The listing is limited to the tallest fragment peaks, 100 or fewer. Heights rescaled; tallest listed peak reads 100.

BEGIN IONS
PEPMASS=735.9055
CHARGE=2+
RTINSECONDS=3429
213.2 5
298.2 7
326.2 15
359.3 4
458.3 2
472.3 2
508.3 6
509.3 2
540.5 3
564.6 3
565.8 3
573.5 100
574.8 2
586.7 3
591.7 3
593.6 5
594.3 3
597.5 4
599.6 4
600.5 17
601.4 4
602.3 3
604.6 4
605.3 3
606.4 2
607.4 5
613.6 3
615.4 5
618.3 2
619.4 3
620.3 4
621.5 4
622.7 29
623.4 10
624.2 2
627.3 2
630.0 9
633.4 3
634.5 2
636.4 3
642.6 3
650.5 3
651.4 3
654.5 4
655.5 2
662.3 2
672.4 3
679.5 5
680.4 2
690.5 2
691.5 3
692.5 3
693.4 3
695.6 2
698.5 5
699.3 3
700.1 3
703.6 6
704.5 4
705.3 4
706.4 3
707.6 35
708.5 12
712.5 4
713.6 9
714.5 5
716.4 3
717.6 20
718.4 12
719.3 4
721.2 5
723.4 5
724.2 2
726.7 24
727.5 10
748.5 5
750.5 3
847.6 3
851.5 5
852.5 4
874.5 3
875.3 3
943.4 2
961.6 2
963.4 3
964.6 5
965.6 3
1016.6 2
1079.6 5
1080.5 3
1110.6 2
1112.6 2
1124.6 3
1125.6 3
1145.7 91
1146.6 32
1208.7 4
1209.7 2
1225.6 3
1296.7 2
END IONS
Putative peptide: [Delta:H(2)C(2)]-DALPSNVEFLLAR
Posterior probability: 80%
Next best: something else, probability 20%
Annotated peaks: 359.3 y3; 472.3 y4; 619.4 y5; 748.5 y6; 847.6 y7; 961.6 y8; 1145.7 y10; 573.5 y10++; 630.0 y11++; 213.2 b2; 326.2 b3; 723.4 b7; 1112.6 b10; 1225.6 b11; 1296.7 b12; 607.4 b6-NH3; 1208.7 b11-NH3; 298.2 a3; 726.7 precursor-H2O++; 724.2 b7 isotope; 1146.6 y10 isotope; 1209.7 b11-NH3 isotope

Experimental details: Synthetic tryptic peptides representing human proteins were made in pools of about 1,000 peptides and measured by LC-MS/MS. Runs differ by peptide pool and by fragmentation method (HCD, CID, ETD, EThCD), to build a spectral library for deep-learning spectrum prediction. The sample: run type: standard; material: synthetic tryptic peptide pool. These are CID spectra acquired on Orbitrap Fusion ETD. Expect fragment mass errors of up to 0.5 m/z. No biological sample was used; the peptides were synthesised.